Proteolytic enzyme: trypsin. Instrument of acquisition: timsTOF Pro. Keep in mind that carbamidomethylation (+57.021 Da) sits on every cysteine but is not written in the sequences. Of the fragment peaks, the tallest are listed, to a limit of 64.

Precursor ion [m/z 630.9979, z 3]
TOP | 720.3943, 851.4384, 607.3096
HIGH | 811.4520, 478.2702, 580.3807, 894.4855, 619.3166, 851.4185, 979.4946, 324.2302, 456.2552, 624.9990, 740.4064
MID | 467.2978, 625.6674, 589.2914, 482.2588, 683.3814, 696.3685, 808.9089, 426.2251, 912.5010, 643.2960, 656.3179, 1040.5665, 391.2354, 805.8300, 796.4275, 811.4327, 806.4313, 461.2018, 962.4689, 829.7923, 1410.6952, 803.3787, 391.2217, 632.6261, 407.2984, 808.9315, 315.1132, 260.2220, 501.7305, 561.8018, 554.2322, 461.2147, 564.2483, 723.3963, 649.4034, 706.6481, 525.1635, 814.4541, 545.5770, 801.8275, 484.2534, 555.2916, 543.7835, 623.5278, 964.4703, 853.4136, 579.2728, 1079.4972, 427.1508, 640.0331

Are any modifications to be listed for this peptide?
No, none.

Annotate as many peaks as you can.
* 391.2354 = y3 +MIK
* 478.2702 = y4 +S
* 607.3096 = y5 +E
* 720.3943 = y6 +L
* 851.4384 = y7 +M
* 426.2251 = y7^2
* 979.4946 = y8 +Q
* 656.3179 = y11^2 +CAT
* 467.2978 = b5
* 580.3807 = b6 +I
* 740.4064 = b7 +C
* 811.4520 = b8 +A
* 912.5010 = b9 +T
* 1040.5665 = b10 +Q
* 589.2914 = y5-H2O
* 962.4689 = y8-NH3
* 808.9089 = y14-H2O^2
* 723.3963 = b7-NH3
* 894.4855 = b9-H2O
* 624.9990 = prec-H2O^3
* 324.2302 = internal PII

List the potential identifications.
AGKPIICATQMLESMIK, probability 0.99

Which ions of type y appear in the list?
y3, y4, y5, y6, y7, y8 and y11.